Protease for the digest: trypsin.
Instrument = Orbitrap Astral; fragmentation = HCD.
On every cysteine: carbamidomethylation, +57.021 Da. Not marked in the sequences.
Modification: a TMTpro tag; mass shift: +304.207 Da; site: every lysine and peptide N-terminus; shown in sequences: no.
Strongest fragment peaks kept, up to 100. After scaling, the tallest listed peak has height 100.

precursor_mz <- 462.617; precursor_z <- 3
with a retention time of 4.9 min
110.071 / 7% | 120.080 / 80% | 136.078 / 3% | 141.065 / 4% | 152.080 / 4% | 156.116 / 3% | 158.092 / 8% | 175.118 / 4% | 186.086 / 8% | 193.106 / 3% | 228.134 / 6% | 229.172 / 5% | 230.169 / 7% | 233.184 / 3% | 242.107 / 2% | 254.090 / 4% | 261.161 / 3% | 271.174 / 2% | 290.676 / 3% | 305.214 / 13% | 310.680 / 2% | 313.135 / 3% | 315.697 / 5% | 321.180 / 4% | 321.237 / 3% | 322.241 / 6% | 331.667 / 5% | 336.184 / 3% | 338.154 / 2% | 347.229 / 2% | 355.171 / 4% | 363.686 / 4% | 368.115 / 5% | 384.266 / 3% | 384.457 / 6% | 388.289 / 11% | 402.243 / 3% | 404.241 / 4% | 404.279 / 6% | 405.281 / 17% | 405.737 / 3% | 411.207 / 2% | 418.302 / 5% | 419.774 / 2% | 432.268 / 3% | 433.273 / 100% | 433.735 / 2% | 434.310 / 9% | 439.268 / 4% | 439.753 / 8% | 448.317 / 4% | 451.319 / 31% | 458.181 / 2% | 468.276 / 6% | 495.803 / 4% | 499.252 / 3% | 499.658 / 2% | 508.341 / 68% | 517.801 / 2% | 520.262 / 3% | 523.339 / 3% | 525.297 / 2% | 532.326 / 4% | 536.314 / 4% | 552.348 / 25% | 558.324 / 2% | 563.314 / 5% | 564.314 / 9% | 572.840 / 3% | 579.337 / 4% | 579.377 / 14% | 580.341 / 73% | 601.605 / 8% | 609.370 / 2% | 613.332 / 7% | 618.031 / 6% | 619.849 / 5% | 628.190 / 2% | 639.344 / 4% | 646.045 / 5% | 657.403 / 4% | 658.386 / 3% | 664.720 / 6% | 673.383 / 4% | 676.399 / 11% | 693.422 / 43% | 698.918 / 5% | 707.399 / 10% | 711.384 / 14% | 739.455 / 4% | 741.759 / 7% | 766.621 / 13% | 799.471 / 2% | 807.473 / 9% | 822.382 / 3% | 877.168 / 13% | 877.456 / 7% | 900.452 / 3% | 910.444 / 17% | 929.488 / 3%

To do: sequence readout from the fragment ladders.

A neutral mass of 1384.829 Da follows from the precursor at m/z 462.617 with charge 3+.

y-ion ladder, read starting at the C-terminus, from H2O plus a proton (19.018):
y1 451.319: +432.301 = K(+304.21)
y2 508.341: +57.022 = G
y3 579.377: +71.036 = A
MH+ exceeds the last y ion by 806.46, corresponding to a gap (residues unknown)

b-ion series, N-terminus onward, starting at 1.007 (a proton):
b1 433.273: +432.266 = Q with the terminal +304.21
b2 580.341: +147.068 = F
b3 693.422: +113.081 = L/I
b4 807.473: +114.051 = N
From the last b ion up to MH+ less water: 560.35 = a gap that could be K(+304.21) + Q

The matched peptide is QFLNAGK, calculated mass 1384.832 Da. Caveat: nothing in these steps tells L from I.

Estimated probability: 99%
Labelled peaks:
120.080  imm(F)
158.092  internal NA-CO
186.086  internal NA
228.134  internal LN
261.161  internal FL
305.214  intact tag
405.281  a1
433.273  b1
451.319  y1
508.341  y2
552.348  a2
563.314  b2-NH3
579.377  y3
580.341  b2
676.399  b3-NH3
693.422  b3
807.473  b4